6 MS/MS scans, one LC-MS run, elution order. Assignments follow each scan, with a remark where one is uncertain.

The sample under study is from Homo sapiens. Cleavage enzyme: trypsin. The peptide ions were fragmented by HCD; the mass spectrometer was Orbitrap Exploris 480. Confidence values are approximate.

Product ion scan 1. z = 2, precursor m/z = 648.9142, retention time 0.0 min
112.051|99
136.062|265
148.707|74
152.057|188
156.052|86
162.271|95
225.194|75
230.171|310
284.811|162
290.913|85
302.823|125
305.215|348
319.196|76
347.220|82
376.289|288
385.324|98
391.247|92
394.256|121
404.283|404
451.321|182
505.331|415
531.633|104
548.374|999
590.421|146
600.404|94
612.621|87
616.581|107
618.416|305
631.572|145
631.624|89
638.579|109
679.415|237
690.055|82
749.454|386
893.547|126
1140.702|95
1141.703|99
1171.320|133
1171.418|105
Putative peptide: no confident match
Observed mass: 1295.814 Da

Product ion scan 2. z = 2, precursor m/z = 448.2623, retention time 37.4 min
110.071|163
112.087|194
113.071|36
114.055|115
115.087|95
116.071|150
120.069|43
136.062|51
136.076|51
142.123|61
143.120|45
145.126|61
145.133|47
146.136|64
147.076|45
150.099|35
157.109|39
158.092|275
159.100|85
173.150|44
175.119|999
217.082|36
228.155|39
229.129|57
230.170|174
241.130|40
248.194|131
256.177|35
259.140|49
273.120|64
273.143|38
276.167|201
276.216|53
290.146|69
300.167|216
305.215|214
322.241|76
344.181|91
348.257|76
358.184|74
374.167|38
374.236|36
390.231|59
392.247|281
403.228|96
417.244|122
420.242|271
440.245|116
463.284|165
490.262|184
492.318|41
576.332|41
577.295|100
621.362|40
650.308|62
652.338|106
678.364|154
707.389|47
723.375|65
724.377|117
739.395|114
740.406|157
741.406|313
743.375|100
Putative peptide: none found
Observed mass: 894.510 Da

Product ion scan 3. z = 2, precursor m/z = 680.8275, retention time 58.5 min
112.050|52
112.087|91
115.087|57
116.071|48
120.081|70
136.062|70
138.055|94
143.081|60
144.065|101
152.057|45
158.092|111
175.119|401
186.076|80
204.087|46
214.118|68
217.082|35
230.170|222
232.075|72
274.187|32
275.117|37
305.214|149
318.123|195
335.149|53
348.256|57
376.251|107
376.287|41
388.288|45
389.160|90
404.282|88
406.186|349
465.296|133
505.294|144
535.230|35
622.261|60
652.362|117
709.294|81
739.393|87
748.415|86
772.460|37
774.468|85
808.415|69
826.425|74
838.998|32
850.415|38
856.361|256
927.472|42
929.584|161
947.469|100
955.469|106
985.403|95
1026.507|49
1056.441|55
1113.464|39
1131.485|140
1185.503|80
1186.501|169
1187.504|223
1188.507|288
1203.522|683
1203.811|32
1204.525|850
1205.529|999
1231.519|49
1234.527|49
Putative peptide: [+304.2071]-VYSEDGAC[+57.0215]R (confidence 55%)
Observed mass: 1359.640 Da
Peak annotations: 175.119 -> y1, 335.149 -> y2, 406.186 -> y3, 404.282 -> b1, 955.469 -> b6, 1026.507 -> b7, 158.092 -> y1-NH3, 318.123 -> y2-NH3, 389.160 -> y3-NH3, 376.287 -> a1, 927.472 -> a6, 112.087 -> imm. R-NH3, 305.214 -> whole tag

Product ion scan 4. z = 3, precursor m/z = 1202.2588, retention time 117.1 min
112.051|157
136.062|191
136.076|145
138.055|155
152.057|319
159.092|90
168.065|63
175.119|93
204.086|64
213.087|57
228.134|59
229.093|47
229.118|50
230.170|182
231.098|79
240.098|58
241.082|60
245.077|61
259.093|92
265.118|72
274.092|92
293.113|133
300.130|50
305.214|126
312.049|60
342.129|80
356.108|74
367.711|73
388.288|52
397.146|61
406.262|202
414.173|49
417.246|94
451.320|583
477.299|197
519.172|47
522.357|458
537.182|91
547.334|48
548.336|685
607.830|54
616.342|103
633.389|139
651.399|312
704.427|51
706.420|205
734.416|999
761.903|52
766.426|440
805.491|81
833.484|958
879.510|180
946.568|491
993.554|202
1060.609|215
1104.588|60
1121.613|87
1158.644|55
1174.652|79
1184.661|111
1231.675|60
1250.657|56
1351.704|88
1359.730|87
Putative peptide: no confident match
Observed mass: 3603.755 Da

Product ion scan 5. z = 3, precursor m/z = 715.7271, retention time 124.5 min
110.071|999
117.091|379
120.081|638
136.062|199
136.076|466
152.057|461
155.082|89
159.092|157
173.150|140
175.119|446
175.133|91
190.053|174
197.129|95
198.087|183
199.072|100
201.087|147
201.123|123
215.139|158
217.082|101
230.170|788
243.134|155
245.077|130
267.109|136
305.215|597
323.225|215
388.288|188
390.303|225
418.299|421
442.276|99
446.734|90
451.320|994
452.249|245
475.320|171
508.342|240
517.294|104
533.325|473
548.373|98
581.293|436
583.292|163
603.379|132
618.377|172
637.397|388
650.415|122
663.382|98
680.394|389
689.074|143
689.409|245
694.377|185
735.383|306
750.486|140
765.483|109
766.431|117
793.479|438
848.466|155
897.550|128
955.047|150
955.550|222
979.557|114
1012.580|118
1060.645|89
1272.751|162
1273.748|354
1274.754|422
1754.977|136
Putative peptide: none found
Observed mass: 2144.159 Da

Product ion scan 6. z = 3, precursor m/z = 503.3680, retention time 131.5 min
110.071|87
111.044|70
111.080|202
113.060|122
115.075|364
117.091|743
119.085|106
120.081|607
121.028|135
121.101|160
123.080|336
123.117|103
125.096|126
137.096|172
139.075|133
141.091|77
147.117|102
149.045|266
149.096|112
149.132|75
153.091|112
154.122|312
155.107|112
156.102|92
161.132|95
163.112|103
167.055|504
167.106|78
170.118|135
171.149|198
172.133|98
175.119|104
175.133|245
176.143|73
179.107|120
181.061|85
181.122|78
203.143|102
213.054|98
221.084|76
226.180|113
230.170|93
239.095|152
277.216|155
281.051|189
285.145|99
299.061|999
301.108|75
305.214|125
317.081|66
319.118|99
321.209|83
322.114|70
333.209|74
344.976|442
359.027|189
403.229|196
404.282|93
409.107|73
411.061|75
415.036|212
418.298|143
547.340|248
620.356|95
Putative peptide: unidentified
Observed mass: 1507.082 Da